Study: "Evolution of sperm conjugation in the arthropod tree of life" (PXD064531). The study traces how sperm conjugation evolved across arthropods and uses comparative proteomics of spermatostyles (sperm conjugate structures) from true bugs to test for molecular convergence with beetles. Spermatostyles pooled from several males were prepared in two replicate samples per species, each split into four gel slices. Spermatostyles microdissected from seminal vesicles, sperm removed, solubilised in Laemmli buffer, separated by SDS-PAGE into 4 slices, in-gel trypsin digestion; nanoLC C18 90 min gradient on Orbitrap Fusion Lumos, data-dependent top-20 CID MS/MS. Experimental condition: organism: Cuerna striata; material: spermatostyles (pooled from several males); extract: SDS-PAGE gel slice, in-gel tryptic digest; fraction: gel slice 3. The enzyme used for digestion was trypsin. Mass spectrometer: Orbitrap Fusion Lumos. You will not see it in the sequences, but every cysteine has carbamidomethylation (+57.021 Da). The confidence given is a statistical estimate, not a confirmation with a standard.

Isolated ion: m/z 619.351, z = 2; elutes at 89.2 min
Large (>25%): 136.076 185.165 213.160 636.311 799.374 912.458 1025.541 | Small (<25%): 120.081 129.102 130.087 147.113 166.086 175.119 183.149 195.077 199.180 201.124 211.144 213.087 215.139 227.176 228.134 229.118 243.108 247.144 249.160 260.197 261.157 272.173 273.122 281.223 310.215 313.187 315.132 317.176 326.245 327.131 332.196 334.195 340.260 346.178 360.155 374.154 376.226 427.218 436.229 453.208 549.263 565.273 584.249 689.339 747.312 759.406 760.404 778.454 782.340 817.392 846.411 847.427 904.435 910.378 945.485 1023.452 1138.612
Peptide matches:
1) VLLLYAENFR: 99%
Modifications: none | Elemental formula: C59H92N14O15 | Theoretical neutral mass: 1236.6867 Da | Bond coverage: 7 of 9 | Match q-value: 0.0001
Fragment annotation: 799.374 y6; 912.458 y7; 1025.541 y8; 213.160 b2; 185.165 a2; 636.311 y5; 136.076 immonium Y; 120.081 immonium F; 326.245 b3; 175.119 y1; 199.180 internal LL-CO; 565.273 y4; 436.229 y3; 227.176 internal LL; 782.340 y6-NH3; 315.132 internal AEN; 340.260 internal LLL
Further peaks fit a co-eluting peptide: VQADYSAPLYYMYDR (3+), giving 228.134 b2; 453.208 y3; 584.249 y4; 747.312 y5; 910.378 y6